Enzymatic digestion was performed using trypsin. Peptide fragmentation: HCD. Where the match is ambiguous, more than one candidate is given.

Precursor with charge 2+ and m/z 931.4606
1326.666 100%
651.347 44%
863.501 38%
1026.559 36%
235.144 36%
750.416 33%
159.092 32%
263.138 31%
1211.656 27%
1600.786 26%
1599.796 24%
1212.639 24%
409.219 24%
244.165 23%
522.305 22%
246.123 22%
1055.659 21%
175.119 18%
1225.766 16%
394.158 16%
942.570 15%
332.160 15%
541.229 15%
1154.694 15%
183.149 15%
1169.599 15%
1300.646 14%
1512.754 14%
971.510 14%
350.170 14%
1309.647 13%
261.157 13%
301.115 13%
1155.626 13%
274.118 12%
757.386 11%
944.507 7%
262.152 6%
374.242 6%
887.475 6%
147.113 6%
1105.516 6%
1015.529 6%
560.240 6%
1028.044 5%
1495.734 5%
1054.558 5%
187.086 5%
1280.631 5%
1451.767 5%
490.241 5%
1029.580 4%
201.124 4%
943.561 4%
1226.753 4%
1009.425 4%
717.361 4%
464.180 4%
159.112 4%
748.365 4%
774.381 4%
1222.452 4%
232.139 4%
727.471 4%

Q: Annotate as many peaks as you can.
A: 159.092 = imm(W), 175.119 = y1, 235.144 = a2, 246.123 = int SW-CO, 262.152 = y2, 263.138 = b2, 274.118 = int SW, 301.115 = int DGQ, 332.160 = b3-H2O, 350.170 = b3, 409.219 = y3, 464.180 = int DGQY, 522.305 = y4, 651.347 = y5, 748.365 = y12-NH3++, 750.416 = y6, 863.501 = y7, 1026.559 = y8, 1211.656 = y10, 1309.647 = y11-NH3, 1326.666 = y11, 1495.734 = y12-NH3, 1512.754 = y12, 1599.796 = y13, 1600.786 = b13

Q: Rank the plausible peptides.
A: {"VYSWDGQYLVEIFSR": "99%"}

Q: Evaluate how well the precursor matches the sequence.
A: Against the calculated m/z of 931.4596, the error is +1.1 ppm.

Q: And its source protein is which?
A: Flagellar motor switch protein FliG C-terminal domain-containing protein (B9G79_14110, A0A1Z3NB04, Bdellovibrio bacteriovorus), residues 56 to 70 (not unique: other genes encoding it, 2).

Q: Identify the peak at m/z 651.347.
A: The peak at m/z 651.347 is y5: the last 5 residues (EIFSR), charge 1+.

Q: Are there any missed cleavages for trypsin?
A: There are none.